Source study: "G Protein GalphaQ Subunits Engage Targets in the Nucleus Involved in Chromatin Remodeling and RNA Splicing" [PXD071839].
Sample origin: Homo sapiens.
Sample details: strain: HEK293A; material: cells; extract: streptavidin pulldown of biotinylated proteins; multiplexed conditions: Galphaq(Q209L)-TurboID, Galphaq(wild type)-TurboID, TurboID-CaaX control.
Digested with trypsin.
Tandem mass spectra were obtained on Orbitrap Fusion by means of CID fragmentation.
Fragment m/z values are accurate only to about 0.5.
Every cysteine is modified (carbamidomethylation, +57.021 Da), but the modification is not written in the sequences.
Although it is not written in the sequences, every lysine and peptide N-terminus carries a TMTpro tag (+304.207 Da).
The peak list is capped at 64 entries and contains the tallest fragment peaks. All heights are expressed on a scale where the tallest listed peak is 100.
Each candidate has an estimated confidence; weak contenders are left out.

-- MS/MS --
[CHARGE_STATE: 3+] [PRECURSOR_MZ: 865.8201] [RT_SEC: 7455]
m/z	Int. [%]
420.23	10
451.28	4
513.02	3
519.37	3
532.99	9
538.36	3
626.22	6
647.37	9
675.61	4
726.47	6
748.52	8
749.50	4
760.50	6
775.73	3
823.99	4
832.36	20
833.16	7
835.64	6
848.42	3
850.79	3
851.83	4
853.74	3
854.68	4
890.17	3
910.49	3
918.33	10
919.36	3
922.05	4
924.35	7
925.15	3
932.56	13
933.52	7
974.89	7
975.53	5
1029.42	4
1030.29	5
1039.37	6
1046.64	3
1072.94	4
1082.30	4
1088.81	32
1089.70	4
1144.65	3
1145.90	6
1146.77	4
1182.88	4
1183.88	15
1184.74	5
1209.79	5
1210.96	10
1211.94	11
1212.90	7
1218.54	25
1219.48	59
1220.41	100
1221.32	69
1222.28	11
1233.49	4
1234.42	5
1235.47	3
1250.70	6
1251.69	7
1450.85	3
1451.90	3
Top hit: no reliable match
Precursor neutral mass: 2594.438 Da